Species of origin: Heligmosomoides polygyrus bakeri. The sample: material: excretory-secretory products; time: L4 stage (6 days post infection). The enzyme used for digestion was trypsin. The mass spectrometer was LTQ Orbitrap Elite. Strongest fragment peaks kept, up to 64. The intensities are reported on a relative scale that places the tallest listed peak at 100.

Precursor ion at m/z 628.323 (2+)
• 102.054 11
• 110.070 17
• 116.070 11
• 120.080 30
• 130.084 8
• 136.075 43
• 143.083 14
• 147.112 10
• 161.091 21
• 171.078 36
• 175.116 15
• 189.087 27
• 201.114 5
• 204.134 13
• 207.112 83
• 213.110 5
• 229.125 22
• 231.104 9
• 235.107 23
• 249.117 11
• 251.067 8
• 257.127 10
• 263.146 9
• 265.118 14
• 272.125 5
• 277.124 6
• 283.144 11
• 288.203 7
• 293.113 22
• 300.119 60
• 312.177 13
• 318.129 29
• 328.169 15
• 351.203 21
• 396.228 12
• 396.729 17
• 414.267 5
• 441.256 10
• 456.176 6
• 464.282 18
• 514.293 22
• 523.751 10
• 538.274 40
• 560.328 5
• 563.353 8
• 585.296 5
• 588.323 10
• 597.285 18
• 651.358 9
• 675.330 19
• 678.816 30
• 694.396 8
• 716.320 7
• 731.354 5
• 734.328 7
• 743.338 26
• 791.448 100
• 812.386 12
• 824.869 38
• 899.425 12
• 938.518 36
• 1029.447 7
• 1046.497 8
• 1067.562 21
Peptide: STEFPMVLFGK
Assignment confidence: 0.99
Alternative assignments: -
Modifications: none | Formula: C59H90N12O16S | Calculated monoisotopic mass: 1254.6318 Da | Explained intensity: 43% | Cleavages seen: 9 of 10 | Observed mass: 1254.631 Da | Residues whose order the peaks leave open: S1-T2
Peaks accounted for:
• 102.054 11 [immonium E]
• 110.070 17 [none]
• 116.070 11 [none]
• 120.080 30 [immonium F]
• 130.084 8 [y1-NH3]
• 136.075 43 [none]
• 143.083 14 [none]
• 147.112 10 [y1]
• 161.091 21 [a2]
• 171.078 36 [b2-H2O]
• 175.116 15 [none]
• 189.087 27 [b2]
• 201.114 5 [none]
• 204.134 13 [y2]
• 207.112 83 [none]
• 213.110 5 [none]
• 229.125 22 [none]
• 231.104 9 [none]
• 235.107 23 [none]
• 249.117 11 [none]
• 251.067 8 [none]
• 257.127 10 [none]
• 263.146 9 [none]
• 265.118 14 [none]
• 272.125 5 [none]
• 277.124 6 [none]
• 283.144 11 [none]
• 288.203 7 [none]
• 293.113 22 [none]
• 300.119 60 [b3-H2O]
• 312.177 13 [none]
• 318.129 29 [b3]
• 328.169 15 [internal-PMV]
• 351.203 21 [y3]
• 396.228 12 [y7(2+)]
• 396.729 17 [none]
• 414.267 5 [none]
• 441.256 10 [internal-PMVL]
• 456.176 6 [none]
• 464.282 18 [y4]
• 514.293 22 [none]
• 523.751 10 [none]
• 538.274 40 [none]
• 560.328 5 [none]
• 563.353 8 [y5]
• 585.296 5 [none]
• 588.323 10 [internal-PMVLF]
• 597.285 18 [none]
• 651.358 9 [none]
• 675.330 19 [none]
• 678.816 30 [none]
• 694.396 8 [y6]
• 716.320 7 [none]
• 731.354 5 [none]
• 734.328 7 [none]
• 743.338 26 [none]
• 791.448 100 [y7]
• 812.386 12 [none]
• 824.869 38 [none]
• 899.425 12 [none]
• 938.518 36 [y8]
• 1029.447 7 [none]
• 1046.497 8 [none]
• 1067.562 21 [y9]